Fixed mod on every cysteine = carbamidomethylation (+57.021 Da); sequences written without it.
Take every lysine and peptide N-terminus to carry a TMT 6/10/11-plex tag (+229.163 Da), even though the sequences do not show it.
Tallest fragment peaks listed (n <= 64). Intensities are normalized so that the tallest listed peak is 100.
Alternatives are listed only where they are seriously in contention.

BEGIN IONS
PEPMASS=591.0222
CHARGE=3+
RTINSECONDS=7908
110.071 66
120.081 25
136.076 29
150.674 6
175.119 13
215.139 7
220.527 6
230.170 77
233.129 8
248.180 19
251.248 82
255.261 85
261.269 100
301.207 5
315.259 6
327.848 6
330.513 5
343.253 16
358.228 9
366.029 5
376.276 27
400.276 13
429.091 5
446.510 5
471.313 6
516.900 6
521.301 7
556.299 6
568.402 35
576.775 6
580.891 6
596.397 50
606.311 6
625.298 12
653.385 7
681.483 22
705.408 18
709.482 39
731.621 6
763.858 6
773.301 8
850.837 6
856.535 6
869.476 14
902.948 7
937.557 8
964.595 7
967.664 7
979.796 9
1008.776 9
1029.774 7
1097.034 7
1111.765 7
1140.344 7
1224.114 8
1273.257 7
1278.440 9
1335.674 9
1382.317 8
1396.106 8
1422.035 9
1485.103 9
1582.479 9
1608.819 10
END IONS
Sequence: LGPVIPPYNSQK (prob. 0.99)
PTMs: only the fixed ones
Calculated monoisotopic mass: 1770.0446 Da
Intensity explained: 31%
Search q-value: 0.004
Source protein: Uncharacterized protein (MGAL_10B070086, A0A8B6HSY5)
Protein positions: 59-70
Protein's organism: Mytilus galloprovincialis
Neutral mass: 1770.045 Da
Ion assignments: y1 (376.28), y4 (705.41), b1 (343.25), b2 (400.28), b4 (596.40), b5 (709.48), a1 (315.26), a4 (568.40), a5 (681.48), Y immonium (136.08), whole tag (230.17)

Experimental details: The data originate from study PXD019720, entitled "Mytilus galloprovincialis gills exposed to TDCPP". Species sampled: Mytilus galloprovincialis. The sample: run type: fraction series; material: gills; mixed conditions: control, solvent control (acetone) and TDCPP 10 µg/L at 7 and 28 days; extract: high pH reversed-phase peptide fraction; fraction: fraction 7. Digested with trypsin. For these measurements the instrument was LTQ Orbitrap Elite.